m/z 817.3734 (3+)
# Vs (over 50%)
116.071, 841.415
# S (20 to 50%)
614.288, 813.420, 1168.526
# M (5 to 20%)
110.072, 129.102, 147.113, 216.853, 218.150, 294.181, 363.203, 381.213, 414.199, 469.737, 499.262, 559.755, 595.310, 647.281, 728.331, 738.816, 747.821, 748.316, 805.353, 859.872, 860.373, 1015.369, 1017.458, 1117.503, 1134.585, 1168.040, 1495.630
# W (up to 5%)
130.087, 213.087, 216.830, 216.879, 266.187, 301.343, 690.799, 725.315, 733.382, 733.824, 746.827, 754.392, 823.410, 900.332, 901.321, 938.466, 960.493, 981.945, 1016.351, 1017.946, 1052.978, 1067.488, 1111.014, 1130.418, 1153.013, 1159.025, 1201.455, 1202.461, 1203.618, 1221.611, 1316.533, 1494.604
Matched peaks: 116.071 is y(1), 1130.418 is y(10), 1316.533 is y(12), 805.353 is y(15)^2, 499.262 is b(4), 614.288 is b(5), 728.331 is b(7), 841.415 is b(8), 938.466 is b(9), 469.737 is b(9)^2, 1134.585 is b(11), 1221.611 is b(12), 1067.488 is b(20)^2, 1111.014 is b(21)^2, 1168.040 is b(22)^2, 213.087 is y(2)-NH3, 1495.630 is y(14)-NH3, 747.821 is y(14)-H2O^2, 748.316 is y(14)-NH3^2, 823.410 is b(8)-H2O, 1203.618 is b(12)-H2O, 1159.025 is b(22)-H2O^2, 813.420 is a(8), 294.181 is int PPV, 381.213 is int PPVS, 595.310 is int PPVSVD, 110.072 is H immonium
Rank 1: RLNDN[Deamidated]GGLPPVSVDTEESHDSNP, 0.98
Mods: deamidation on N5
Precursor mass error: -0.4 ppm
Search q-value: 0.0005
Precursor neutral mass: 2449.098 Da
Order not fixed by the main ion series: R1-D4, P10-V11, D14-D20

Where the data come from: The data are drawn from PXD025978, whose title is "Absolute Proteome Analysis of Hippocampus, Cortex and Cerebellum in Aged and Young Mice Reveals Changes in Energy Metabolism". The sample material stems from Mus musculus. Experimental condition: strain: C57BL/10J; extract: SDS lysate, MED FASP LysC and trypsin digest. Proteins were subjected to digestion with trypsin. Instrument = Q Exactive HF; fragmentation = HCD.